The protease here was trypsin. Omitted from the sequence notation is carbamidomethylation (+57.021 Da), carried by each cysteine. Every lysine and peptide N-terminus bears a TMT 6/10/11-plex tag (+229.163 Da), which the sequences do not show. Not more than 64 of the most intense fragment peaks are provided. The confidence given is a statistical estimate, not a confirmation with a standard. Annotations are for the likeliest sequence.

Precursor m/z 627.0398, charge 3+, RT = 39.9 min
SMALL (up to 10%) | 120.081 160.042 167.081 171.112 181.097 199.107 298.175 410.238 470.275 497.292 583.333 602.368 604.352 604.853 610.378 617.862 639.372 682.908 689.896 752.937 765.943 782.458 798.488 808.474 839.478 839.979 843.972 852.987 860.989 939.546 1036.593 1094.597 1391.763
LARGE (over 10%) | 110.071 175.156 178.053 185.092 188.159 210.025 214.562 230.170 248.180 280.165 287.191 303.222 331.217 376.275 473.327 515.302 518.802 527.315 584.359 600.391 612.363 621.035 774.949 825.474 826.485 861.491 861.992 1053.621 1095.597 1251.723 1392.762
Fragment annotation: 376.275 -> y1, 473.327 -> y2, 602.368 -> y3, 1053.621 -> y7, 527.315 -> y7^2+, 1251.723 -> y9, 682.908 -> y10^2+, 774.949 -> y12^2+, 331.217 -> b1, 515.302 -> b3, 826.485 -> b6, 639.372 -> b10^2+, 584.359 -> y3-H2O, 939.546 -> y6-NH3, 470.275 -> y6-NH3^2+, 1036.593 -> y7-NH3, 518.802 -> y7-NH3^2+, 765.943 -> y12-H2O^2+, 497.292 -> b3-H2O, 610.378 -> b4-H2O, 808.474 -> b6-H2O, 303.222 -> a1, 798.488 -> a6, 621.035 -> parent-H2O^3+, 167.081 -> internal PS-H2O, 171.112 -> internal PT-CO, 181.097 -> internal PT-H2O, 185.092 -> internal PS, 199.107 -> internal PT, 280.165 -> internal PSL-H2O, 298.175 -> internal PSL, 230.170 -> cleaved tag
Shortlist:
* TPSLPTPPTREPK - 0.99
Chemical formula: C79[13C]8H145N19[15N]2O24
Share of listed intensity explained: 61%
Cleavages seen: 7 of 12
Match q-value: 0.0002